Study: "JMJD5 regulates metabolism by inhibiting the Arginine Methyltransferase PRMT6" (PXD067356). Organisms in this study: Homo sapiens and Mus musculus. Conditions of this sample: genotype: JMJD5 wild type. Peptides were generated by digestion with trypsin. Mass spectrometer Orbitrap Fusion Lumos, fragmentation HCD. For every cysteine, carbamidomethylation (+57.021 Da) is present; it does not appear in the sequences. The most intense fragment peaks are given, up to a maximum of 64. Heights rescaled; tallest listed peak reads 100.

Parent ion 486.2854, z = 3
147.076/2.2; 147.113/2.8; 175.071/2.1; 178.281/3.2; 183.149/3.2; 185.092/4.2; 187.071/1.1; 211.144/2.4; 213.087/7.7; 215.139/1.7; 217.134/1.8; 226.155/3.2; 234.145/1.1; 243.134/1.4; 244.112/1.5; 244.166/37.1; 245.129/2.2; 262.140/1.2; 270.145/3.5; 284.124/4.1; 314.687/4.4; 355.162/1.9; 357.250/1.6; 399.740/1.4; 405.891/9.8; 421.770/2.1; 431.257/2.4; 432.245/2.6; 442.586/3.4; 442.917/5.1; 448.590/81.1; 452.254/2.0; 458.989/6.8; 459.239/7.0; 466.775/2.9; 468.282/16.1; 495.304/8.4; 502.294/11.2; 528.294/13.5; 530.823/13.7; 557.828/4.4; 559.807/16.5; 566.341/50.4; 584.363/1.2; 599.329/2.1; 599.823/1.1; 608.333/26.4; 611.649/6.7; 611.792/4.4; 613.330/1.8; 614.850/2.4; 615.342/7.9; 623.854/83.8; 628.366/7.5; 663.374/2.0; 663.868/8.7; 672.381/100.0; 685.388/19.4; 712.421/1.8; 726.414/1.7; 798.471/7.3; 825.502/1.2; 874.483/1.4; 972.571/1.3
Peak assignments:
147.113: y1+
183.149: a2+
185.092: int(PD-CO)
187.071: int(DA)
211.144: b2+
213.087: int(PD)
284.124: int(PDA)
355.162: int(PDAA)
421.770: y7++
448.590: y12+++
495.304: y8++
530.823: y9++
557.828: y10-NH3++
566.341: y10++
584.363: y5-NH3+
614.850: y11-H2O++
615.342: y11-NH3++
623.854: y11++
663.374: y12-H2O++
663.868: y12-NH3++
672.381: y12++
712.421: y6-NH3+
825.502: y7-NH3+
972.571: y8-NH3+
Best match: IPDAAFIQAARRK
ID confidence: secure, 99%
Close rivals: none
Chemical formula: C65H109N21O17
Intensity explained: 62%
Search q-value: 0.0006
Neutral mass: 1455.834 Da
Order taken from the database: I7-R12